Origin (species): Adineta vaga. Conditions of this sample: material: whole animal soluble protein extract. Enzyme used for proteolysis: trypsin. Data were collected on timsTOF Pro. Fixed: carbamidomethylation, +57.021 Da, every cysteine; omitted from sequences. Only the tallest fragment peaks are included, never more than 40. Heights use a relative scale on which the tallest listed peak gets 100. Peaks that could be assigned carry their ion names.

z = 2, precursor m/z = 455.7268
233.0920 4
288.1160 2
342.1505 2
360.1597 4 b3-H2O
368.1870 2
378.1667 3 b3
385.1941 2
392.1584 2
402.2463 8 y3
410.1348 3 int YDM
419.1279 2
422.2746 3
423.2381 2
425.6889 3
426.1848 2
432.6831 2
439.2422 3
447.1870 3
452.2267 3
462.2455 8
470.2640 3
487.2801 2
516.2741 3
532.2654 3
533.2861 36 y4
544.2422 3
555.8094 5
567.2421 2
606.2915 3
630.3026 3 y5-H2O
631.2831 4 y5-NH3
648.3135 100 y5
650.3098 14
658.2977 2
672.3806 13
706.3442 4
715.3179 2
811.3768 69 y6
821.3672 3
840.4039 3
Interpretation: VYDMLNR
Conf.: possible
Other contenders: VYDMINR (possible)